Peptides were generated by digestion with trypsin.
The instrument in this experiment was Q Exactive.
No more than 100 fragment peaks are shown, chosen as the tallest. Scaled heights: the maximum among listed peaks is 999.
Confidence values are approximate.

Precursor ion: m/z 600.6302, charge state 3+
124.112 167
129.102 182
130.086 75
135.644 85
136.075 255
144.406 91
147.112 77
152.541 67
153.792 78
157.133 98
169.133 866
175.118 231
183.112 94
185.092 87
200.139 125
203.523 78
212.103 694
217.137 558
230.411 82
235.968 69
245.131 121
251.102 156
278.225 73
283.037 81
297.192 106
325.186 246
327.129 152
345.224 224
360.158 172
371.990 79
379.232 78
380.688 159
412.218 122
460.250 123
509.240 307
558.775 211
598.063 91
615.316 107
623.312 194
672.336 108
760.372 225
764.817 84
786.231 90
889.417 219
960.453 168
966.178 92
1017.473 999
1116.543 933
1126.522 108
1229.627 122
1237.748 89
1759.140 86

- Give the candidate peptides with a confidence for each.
  IMDPNIVGAEHYDVAR
Match confidence: 0.99
Alternative assignments: nothing close

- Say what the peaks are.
  175.118 = y1 +R, 345.224 = y3 +VA, 460.250 = y4 +D, 623.312 = y5 +Y, 760.372 = y6 +H, 380.688 = y6 2+, 889.417 = y7 +E, 960.453 = y8 +A, 1017.473 = y9 +G, 509.240 = y9 2+, 1116.543 = y10 +V, 558.775 = y10 2+, 1229.627 = y11 +I, 615.316 = y11 2+, 672.336 = y12 2+ +N, 245.131 = b2 +IM, 360.158 = b3 +D, 217.137 = a2, 212.103 = int. PN, 325.186 = int. PNI, 327.129 = int. DPN, 136.075 = imm(Y)

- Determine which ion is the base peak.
  The ion y9 accounts for m/z 1017.473: the last 9 residues (GAEHYDVAR), charge 1+.

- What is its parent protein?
  ATP synthase subunit beta (ATP5F1B, A0A671YXY2), residues 420 to 435; it is shared, with other genes numbering 1.

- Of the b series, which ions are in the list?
  b2 and b3.

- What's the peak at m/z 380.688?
  The peak at m/z 380.688 is y6 2+: the last 6 residues (HYDVAR), charge 2+.